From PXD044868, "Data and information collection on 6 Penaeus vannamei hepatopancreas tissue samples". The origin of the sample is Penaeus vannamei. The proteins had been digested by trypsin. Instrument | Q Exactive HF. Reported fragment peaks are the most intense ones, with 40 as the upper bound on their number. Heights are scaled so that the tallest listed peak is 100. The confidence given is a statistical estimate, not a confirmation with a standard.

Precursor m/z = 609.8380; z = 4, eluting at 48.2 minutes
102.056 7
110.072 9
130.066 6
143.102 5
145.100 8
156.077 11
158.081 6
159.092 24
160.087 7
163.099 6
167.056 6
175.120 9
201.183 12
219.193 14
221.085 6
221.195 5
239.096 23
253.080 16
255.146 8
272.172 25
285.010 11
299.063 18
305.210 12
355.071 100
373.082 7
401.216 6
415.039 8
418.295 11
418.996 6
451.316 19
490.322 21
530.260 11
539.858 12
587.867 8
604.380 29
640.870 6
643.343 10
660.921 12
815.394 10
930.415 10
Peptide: (itraq8)-IEK(itraq8)VELWDGDLEEPR (prob. 0.99)
Modified residues: an iTRAQ 8-plex tag on the N-terminus and an iTRAQ 8-plex tag on K3 | Molecular formula: C95[13C]14H174N26[15N]2O34 | Precursor mass error: +2.9 ppm | Matched intensity: 38% | Organism: Penaeus vannamei
Fragment ions: 102.056: imm. E | 159.092: imm. W | 175.120: y1 | 255.146: y2-NH3 | 272.172: y2 | 401.216: y3 | 418.295: b1 | 490.322: b3++ | 530.260: y4 | 539.858: b4++ | 604.380: b5++ | 643.343: y5 | 660.921: b6++ | 815.394: y7 | 930.415: y8